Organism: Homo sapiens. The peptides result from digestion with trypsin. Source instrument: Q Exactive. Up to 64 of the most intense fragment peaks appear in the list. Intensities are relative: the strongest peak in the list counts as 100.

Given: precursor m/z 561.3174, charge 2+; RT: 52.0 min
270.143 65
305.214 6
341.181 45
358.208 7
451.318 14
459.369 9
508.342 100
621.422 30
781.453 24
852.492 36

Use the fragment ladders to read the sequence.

The precursor has m/z 561.3174 and charge 2+, which gives a neutral mass of 1120.620 Da.

y ladder from the C-terminus, baseline water + proton = 19.018:
y1 451.318: +432.300 = K(+304.21)
y2 508.342: +57.024 = G
y3 621.422: +113.080 = L/I
y4 781.453: +160.031 = C(+57.02)
y5 852.492: +71.039 = A
What is left from the last y ion to MH+: 269.14 = a gap, left open

In the b series, reading runs from the N-terminus and begins at a proton (1.007):
b 270.143: +269.136 = a gap, left open
b 341.181: +71.038 = A

These singly charged ions give only part of the sequence: <gap 269.136>AC(cam)LGK(tmtpro). L stands for leucine or isoleucine, which have the same mass.

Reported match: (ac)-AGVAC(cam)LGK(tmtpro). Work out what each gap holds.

(ac)-AGV accounts for the 269.136 gap (calc. 269.138).
The peptide's calculated mass is 1120.624 Da.

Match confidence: near certain
Assigned peaks: y1 = 451.32, y2 = 508.34, y3 = 621.42, y4 = 781.45, y5 = 852.49, b3 = 270.14, b4 = 341.18, whole tag = 305.21